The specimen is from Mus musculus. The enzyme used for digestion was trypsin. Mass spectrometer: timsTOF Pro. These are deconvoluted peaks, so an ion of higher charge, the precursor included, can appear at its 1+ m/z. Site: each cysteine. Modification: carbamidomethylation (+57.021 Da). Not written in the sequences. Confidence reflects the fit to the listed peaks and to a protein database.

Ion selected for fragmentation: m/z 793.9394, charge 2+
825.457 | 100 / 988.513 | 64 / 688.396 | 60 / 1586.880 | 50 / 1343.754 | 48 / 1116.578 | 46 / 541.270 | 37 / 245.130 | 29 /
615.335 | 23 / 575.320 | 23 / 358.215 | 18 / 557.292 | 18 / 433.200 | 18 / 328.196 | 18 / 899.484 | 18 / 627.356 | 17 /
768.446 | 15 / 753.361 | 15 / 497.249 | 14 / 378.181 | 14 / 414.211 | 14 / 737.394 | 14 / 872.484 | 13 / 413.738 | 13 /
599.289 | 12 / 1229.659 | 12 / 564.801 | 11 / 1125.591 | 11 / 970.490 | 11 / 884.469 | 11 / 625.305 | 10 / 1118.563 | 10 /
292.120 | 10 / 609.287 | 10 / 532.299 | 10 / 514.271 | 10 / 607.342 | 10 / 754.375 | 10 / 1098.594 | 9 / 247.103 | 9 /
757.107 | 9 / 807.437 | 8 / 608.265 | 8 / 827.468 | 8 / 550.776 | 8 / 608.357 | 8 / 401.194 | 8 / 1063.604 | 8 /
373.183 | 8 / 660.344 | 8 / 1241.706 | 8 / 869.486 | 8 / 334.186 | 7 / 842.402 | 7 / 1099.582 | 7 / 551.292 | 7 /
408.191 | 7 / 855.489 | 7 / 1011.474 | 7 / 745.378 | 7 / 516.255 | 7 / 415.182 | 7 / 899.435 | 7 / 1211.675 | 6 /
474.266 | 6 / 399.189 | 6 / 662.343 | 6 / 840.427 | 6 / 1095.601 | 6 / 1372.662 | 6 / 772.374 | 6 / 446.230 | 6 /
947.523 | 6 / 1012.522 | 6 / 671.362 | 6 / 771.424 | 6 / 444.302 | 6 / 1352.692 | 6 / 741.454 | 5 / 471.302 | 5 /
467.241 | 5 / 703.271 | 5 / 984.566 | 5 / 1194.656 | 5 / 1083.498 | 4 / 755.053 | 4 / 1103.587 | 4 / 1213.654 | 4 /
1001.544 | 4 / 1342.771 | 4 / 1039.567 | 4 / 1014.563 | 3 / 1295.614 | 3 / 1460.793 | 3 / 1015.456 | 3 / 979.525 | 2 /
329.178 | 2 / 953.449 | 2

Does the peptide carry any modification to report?
No reportable modification.

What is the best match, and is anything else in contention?
LMLIQYHLTQQAK (prob. 99%)

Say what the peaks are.
* 825.46 = y7
* 988.51 = y8
* 688.40 = y6
* 1116.58 = y9
* 245.13 = b2
* 615.34 = y10(2+)
* 575.32 = y5
* 358.22 = b3
* 328.20 = y3-H2O
* 899.48 = b7
* 414.21 = int(YHL)
* 737.39 = y12(2+)
* 1229.66 = y10
* 807.44 = y7-H2O
* 474.27 = y4
* 1095.60 = b9-H2O
* 671.36 = y6-NH3
* 1352.69 = b11-NH3
* 471.30 = b4
* 329.18 = y3-NH3

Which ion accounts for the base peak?
The ion observed at m/z 825.457 is y7. It represents the last 7 residues (HLTQQAK), charge 1+.

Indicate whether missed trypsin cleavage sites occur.
The peptide contains none.

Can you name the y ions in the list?
y4, y5, y6, y7, y8, y9, y10 and y12.